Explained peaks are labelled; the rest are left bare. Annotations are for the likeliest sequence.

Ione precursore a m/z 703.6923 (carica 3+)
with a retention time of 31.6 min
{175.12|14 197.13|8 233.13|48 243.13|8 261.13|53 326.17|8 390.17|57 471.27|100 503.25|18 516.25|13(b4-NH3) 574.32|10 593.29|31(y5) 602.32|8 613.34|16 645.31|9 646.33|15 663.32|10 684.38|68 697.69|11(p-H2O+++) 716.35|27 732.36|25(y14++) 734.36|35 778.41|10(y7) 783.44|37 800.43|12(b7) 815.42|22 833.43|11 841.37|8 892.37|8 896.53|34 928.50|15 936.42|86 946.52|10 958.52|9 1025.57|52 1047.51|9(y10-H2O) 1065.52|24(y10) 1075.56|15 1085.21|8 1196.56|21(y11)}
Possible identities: {"QFKEIPGIMEGTGKPEYGK": "good"}
Matched intensity: 16%
Backbone bonds with an ion: 6 of 18
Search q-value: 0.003
From protein: Putative K(+)-stimulated pyrophosphate-energized sodium pump (hppA, A5FJW6)
Protein positions: 569-587
Organism: Flavobacterium johnsoniae

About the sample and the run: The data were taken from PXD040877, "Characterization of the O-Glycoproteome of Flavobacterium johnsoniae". The sample material stems from Flavobacterium johnsoniae UW101. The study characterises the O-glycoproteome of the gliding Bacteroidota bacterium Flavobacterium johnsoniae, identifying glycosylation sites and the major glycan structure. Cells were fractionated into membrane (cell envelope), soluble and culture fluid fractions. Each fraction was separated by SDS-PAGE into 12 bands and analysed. Recorded for this sample: strain: UW101; extract: SDS-PAGE gel bands, trypsin digest. The proteins were cleaved with trypsin. For these measurements the instrument was Orbitrap Fusion Lumos.